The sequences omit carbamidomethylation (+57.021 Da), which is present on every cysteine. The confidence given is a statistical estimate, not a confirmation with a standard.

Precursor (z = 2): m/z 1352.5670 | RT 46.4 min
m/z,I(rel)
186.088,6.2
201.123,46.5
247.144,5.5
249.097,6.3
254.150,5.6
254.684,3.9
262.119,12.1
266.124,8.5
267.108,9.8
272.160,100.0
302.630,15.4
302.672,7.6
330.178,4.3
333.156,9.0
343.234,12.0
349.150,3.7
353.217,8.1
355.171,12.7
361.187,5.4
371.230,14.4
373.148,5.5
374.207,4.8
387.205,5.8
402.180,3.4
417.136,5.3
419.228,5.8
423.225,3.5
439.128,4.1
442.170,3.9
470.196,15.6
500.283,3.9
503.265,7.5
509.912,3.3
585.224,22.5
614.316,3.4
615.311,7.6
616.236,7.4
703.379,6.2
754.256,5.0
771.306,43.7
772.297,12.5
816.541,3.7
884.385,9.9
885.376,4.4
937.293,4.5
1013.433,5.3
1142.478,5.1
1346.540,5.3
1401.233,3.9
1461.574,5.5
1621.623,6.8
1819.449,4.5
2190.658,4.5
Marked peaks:
355.17  y3 +AQH
470.20  y4 +D
585.22  y5 +D
771.31  y6 +W
884.39  y7 +I
1013.43  y8 +E
1142.48  y9 +E
1346.54  y11 +GF
1461.57  y12 +D
1621.62  y13 +C
201.12  b2 +SI
272.16  b3 +A
371.23  b4 +V
703.38  b7 +FNA
266.12  y2-H2O
267.11  y2-NH3
254.15  b3-H2O
353.22  b4-H2O
500.28  b5-H2O
615.31  b6-NH3
343.23  a4
186.09  NA internal
247.14  VF internal
262.12  FN internal
333.16  FNA internal
361.19  VFN internal
439.13  YCD internal
First choice: SIAVFNAGCYCDGFEEIWDDAQH (prob. 90%)
Modifications: only the fixed ones; Elemental formula: C118H162N30O40S2; Explained intensity: 73%; Bond coverage: 14 of 22; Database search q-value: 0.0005; From protein: Gelsolin (EmuJ_000882300, A0A068Y9I0); Organism: Echinococcus multilocularis; Order not fixed by the main ion series: S1-I2, F5-A7, G8-Y10, G13-F14, A21-H23

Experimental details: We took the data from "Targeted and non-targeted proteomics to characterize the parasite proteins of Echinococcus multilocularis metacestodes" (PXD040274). The sample originates from Echinococcus multilocularis. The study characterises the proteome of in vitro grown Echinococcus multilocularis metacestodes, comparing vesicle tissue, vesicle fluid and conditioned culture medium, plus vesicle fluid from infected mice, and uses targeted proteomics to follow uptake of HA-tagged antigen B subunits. Conditions of this sample: material: metacestode vesicle tissue; method: nanoLC C18, Q Exactive, data-dependent label-free. Proteins were digested with trypsin. The spectra were recorded with HCD fragmentation.